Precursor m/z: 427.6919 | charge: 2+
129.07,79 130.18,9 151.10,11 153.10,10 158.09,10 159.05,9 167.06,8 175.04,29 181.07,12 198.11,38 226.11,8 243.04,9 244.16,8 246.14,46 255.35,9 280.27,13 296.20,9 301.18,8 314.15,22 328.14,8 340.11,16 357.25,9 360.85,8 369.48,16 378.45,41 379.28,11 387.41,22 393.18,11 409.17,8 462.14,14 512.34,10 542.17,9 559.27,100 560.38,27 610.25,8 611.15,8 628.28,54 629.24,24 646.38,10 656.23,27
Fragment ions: y1 = 175.04 | y2 = 246.14 | y5 = 559.27 | y5^2 = 280.27 | b3 = 393.18 | y1-NH3 = 158.09 | y6-H3PO4 = 628.28 | b2-H3PO4 = 198.11 | y4 or b4-H2O = 462.14 | prec-H3PO4^2 = 378.45 | y5 isotope = 560.38 | y6-H3PO4 isotope = 629.24
Shortlist: {"KS[Phospho]PSEAR": 0.99}
Mods: phosphorylation on S2; Calculated monoisotopic mass: 853.3695 Da; Precursor mass error: -0.3 ppm; Share of listed intensity explained: 52%; Bonds covered: 4 of 6; From protein: Microtubule-associated protein 1B (Map1b, P14873); Residues: 2067-2073; Taxon: Mus musculus; Observed mass: 853.369 Da

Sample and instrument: Source organism: Mus musculus. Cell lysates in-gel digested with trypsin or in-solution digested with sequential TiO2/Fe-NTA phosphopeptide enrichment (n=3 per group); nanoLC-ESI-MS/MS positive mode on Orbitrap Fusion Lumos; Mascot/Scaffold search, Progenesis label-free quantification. The sample: material: endothelial cells; extract: phosphopeptide enrichment, Fe-NTA. Spectra from Orbitrap Fusion Lumos. Low-resolution MS/MS; allow 0.5 m/z on fragment masses.